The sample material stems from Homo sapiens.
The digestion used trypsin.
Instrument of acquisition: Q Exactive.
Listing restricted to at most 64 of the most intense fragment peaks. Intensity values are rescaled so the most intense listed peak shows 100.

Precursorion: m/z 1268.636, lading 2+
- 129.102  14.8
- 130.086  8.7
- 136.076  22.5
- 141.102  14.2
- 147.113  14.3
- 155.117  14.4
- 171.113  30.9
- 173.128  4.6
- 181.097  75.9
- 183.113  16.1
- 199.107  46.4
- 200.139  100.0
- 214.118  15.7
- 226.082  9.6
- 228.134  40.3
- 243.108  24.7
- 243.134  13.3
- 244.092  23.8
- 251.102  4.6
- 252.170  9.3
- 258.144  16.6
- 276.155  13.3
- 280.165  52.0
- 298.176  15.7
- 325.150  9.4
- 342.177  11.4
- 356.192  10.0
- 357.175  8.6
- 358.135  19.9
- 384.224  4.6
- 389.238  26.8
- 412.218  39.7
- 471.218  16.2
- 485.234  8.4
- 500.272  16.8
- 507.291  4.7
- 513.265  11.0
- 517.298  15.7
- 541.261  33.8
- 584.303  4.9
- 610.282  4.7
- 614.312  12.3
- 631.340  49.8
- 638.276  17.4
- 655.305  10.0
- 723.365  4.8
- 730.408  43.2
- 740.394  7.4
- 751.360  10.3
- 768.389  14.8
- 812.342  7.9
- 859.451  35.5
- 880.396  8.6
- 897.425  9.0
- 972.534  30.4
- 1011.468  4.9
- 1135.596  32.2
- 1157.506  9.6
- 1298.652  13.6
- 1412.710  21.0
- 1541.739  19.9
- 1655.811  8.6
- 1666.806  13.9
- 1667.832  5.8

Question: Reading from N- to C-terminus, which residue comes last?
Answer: It is lysine (K).

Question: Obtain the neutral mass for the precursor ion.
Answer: (m/z − 1.00728) × 2 = 2535.257 Da.

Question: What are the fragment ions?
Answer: 147.113 -> y1 +K, 276.155 -> y2 +E, 389.238 -> y3 +L, 517.298 -> y4 +Q, 631.340 -> y5 +N, 730.408 -> y6 +V, 859.451 -> y7 +E, 972.534 -> y8 +L, 1135.596 -> y9 +Y, 1298.652 -> y10 +Y, 1412.710 -> y11 +N, 1541.739 -> y12 +E, 228.134 -> b2 +NI, 768.389 -> b7, 129.102 -> y1-H2O, 130.086 -> y1-NH3, 258.144 -> y2-H2O, 500.272 -> y4-NH3, 614.312 -> y5-NH3, 507.291 -> b5-H2O, 751.360 -> b7-NH3, 200.139 -> a2, 740.394 -> a7, 171.113 -> int PT-CO, 181.097 -> int PT-H2O, 199.107 -> int PT, 214.118 -> int VN, 226.082 -> int NE-H2O, 243.108 -> int NQ, 243.134 -> int LE, 244.092 -> int NE, 280.165 -> int PTV-H2O, 298.176 -> int PTV, 342.177 -> int VNQ, 356.192 -> int NQL, 357.175 -> int ENL, 358.135 -> int NEN, 412.218 -> int PTVN, 471.218 -> int NENL, 485.234 -> int NQLE, 541.261 -> int PTVNE, 655.305 -> int PTVNEN, 136.076 -> imm. Y

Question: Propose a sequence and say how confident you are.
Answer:
1) NIPTVNENLENYYLEVNQLEK (0.99)

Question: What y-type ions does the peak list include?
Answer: y1, y2, y3, y4, y5, y6, y7, y8, y9, y10, y11 and y12.

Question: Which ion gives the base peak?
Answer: m/z 200.139 is assigned as a2, that is, the first 2 residues (NI), charge 1+, minus CO.

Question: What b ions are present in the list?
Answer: b2 and b7.

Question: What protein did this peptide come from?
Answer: Lumican (LUM, P51884), residues 268 to 288.